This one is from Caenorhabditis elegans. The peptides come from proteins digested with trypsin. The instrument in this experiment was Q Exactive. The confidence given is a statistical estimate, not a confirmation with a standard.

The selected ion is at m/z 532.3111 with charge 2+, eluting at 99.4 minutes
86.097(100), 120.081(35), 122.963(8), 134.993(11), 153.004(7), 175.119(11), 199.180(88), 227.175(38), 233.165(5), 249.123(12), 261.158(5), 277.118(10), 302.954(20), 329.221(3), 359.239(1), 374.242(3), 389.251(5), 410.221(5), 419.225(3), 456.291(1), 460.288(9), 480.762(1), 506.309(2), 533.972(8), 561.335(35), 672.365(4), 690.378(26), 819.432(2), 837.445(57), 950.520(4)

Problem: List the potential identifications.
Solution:
1) LLFETATLR	confident

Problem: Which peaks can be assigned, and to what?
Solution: 86.097 = L/I immonium, 120.081 = F immonium, 175.119 = y1, 199.180 = a2, 227.175 = b2, 233.165 = int(LF-CO), 249.123 = int(FE-CO), 261.158 = int(LF), 277.118 = int(FE), 374.242 = b3, 389.251 = y3, 410.221 = y7-H2O^2, 419.225 = y7^2, 460.288 = y4, 561.335 = y5, 672.365 = y6-H2O, 690.378 = y6, 819.432 = y7-H2O, 837.445 = y7

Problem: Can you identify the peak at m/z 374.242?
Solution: m/z 374.242: b3, the first 3 residues (LLF), charge 1+.

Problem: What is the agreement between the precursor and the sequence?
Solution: The theoretical m/z is 532.3109, which gives an error of +0.3 ppm.